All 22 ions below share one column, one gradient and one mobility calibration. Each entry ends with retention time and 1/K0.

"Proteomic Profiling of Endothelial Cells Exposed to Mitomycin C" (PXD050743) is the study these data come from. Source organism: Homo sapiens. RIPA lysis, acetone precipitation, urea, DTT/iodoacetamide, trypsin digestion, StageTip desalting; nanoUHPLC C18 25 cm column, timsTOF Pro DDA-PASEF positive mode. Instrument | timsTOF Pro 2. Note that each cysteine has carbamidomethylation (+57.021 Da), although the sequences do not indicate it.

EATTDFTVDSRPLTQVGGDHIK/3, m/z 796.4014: 29.8 min, 1/K0 1.023
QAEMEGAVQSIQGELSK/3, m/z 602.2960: 37.2 min, 1/K0 0.903
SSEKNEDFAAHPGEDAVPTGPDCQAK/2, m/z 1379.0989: 16.3 min, 1/K0 1.302
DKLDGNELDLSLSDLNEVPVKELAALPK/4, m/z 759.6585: 59.4 min, 1/K0 1.015
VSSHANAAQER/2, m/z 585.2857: 4.3 min, 1/K0 0.877
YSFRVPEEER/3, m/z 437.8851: 20.4 min, 1/K0 0.742
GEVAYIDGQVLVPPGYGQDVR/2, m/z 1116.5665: 45.8 min, 1/K0 1.232
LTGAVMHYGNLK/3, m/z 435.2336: 20.1 min, 1/K0 0.798
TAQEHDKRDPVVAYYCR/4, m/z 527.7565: 12.4 min, 1/K0 0.841
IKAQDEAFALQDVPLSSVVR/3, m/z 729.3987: 50.1 min, 1/K0 0.909
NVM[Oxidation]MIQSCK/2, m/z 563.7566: 12.0 min, 1/K0 0.886
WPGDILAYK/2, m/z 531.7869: 41.3 min, 1/K0 0.859
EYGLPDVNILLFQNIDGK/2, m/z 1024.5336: 61.4 min, 1/K0 1.199
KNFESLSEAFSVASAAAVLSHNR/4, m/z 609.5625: 52.9 min, 1/K0 0.889
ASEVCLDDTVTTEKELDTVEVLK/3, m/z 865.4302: 45.0 min, 1/K0 1.069
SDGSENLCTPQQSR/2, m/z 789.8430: 9.5 min, 1/K0 0.985
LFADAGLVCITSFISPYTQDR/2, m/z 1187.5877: 61.8 min, 1/K0 1.267
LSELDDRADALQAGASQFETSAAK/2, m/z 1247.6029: 34.2 min, 1/K0 1.278
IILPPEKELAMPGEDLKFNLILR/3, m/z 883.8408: 57.6 min, 1/K0 1.123
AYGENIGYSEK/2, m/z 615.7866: 13.4 min, 1/K0 0.934
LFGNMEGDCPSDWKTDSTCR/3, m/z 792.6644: 29.7 min, 1/K0 0.994
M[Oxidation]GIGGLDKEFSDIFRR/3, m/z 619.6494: 47.4 min, 1/K0 0.882